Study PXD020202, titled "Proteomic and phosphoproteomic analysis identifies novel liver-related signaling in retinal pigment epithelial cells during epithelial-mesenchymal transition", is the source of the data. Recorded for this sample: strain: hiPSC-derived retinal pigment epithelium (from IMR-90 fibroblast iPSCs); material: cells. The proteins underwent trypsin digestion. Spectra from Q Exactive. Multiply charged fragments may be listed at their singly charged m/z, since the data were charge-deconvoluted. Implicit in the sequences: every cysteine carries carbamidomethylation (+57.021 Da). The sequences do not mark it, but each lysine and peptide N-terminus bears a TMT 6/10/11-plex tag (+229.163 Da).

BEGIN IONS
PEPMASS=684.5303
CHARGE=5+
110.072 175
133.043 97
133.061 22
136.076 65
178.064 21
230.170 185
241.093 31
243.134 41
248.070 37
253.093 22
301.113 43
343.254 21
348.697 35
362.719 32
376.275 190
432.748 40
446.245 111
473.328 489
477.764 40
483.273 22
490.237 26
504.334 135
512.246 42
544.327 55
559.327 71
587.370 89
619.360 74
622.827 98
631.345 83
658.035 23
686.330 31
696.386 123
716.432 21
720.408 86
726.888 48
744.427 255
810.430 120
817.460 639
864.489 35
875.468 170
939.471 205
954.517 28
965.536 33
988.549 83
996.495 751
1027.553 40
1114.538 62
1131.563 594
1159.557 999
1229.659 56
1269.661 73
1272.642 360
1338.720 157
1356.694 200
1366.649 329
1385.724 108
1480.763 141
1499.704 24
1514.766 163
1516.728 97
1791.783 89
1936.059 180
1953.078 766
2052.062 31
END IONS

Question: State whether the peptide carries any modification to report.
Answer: The answer is no.

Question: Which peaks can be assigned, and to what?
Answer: immonium H = 110.07 | immonium C(cam) = 133.04 | immonium Y = 136.08 | whole tag = 230.17 | internal LE = 243.13 | internal CS = 248.07 | internal DH = 253.09 | internal NEG = 301.11 | b4^2 = 348.70 | y1 = 376.28 | b2 = 446.25 | y6^2 = 477.76 | b7-NH3^2 = 490.24 | y2 = 504.33 | b3 = 559.33 | y3 = 619.36 | b4 = 696.39 | y4 = 720.41 | b5 = 810.43 | y5 = 817.46 | b6 = 939.47 | y6 = 954.52 | b7 = 996.50 | a8 = 1131.56 | b8 = 1159.56 | y9 = 1269.66 | b9 = 1272.64 | y10 = 1356.69 | b10 = 1385.72 | y11-NH3 = 1499.70 | b11 = 1514.77 | y11 = 1516.73 | y13 = 1791.78

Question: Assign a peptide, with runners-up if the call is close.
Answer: TDLHNEGYILELDCCSSLDHPTDQK
Confidence: 99%

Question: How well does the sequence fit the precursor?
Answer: From the calculated m/z, 684.5317, an error of -2.1 ppm follows.

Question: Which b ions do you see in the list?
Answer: b2, b3, b4, b5, b6, b7, b8, b9, b10 and b11.

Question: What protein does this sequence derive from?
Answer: Raftlin (RFTN1, Q14699), residues 115 to 139.